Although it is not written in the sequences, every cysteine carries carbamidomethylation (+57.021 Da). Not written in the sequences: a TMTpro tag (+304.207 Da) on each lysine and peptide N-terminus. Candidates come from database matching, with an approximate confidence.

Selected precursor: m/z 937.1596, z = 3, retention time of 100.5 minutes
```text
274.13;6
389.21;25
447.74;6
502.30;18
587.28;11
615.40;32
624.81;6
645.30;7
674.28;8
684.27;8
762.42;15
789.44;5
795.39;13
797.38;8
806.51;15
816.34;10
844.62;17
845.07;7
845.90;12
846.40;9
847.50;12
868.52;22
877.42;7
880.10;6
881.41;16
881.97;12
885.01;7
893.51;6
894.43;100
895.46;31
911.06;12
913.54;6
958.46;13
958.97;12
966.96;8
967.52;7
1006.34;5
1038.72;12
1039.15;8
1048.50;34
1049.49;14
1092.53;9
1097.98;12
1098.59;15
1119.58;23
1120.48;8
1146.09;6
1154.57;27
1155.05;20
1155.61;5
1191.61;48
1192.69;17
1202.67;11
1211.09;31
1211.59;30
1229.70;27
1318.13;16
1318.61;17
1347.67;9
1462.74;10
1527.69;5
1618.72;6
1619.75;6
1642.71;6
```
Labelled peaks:
m/z 274.13: y2+
m/z 389.21: y3+
m/z 502.30: y4+
m/z 615.40: y5+
m/z 762.42: y6+
m/z 1048.50: y9+
m/z 1119.58: y10+
m/z 674.28: y12++
m/z 1618.72: y15+
m/z 958.46: y18++
m/z 795.39: b5+
m/z 894.43: b6+
m/z 447.74: b6++
m/z 1092.53: b8+
m/z 1191.61: b9+
m/z 624.81: b10++
m/z 789.44: b13++
m/z 845.90: b14++
m/z 881.41: b15++
m/z 966.96: b17++
m/z 1097.98: b19++
m/z 1154.57: b20++
m/z 1211.09: b21++
m/z 1318.61: b23++
m/z 1347.67: y12+ or b11+
m/z 1462.74: y13+ or b12+
m/z 895.46: b6+ 13C
m/z 1049.49: y9+ 13C
m/z 1120.48: y10+ 13C
m/z 1192.69: b9+ 13C
m/z 1619.75: y15+ 13C
Sequence: AFGSQVPTVGVDDLANGDFLLDVR (confidence 0.99)
Calculated monoisotopic mass: 2808.4619 Da; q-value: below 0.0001; Protein's organism: Streptomyces formicae; Measured neutral mass: 2808.457 Da

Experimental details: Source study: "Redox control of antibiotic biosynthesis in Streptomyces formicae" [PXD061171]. Sample origin: Streptomyces formicae. Peptides were generated by digestion with trypsin. MS2 spectra: CID, acquired on Orbitrap Eclipse. MS2 resolution: low (0.5 m/z tolerance).